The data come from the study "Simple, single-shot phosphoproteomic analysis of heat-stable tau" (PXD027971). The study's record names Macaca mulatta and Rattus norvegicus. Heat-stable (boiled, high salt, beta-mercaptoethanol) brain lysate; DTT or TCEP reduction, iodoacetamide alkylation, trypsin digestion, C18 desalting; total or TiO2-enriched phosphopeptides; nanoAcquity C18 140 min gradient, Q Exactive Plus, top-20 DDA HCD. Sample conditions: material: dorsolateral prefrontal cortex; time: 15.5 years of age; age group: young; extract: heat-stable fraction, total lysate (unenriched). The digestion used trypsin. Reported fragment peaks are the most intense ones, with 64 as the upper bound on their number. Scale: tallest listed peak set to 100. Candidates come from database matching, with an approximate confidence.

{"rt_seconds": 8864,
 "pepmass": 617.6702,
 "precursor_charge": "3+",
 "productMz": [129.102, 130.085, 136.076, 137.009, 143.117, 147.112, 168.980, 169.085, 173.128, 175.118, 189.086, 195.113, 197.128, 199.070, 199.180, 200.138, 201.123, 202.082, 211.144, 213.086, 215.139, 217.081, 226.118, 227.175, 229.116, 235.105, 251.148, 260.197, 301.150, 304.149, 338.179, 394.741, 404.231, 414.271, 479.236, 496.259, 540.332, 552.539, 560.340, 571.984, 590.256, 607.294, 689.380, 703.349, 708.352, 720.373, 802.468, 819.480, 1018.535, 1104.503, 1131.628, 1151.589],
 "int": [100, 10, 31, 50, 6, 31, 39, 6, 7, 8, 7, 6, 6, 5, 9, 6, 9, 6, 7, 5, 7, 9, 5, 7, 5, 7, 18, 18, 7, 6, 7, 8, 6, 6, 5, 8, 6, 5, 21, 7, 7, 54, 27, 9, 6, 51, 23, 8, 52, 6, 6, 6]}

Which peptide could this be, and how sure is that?
LHNNQLISELESNVIK
Posterior probability: 0.99

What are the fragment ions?
129.102 = y1-18 | 607.294 = b5 | 1018.535 = y9 | 720.373 = b6 | 147.112 = y1 | 689.380 = y6 | 802.468 = y7 | 560.340 = y5 | 260.197 = y2 | 251.148 = b2 | 130.085 = y1-17 | 199.180 = internal LI-28 | 201.123 = internal IS | 703.349 = b6-17 | 217.081 = internal SE | 301.150 = internal SNV | 227.175 = internal LI | 590.256 = b5-17 | 173.128 = internal IS-28 | 189.086 = internal SE-28 | 304.149 = b5^2 | 1131.628 = y10 | 202.082 = internal SN | 199.070 = internal SE-18 | 479.236 = b4

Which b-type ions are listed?
b2, b4, b5 and b6.

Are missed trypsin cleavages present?
None.

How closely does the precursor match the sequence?
m/z (calc) = 617.6705; error = -0.5 ppm.

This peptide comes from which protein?
Sperm antigen with calponin homology and coiled-coil domains 1 (SPECC1, F6YFS0, Macaca mulatta), residues 680 to 695; it is shared, with other genes numbering 1.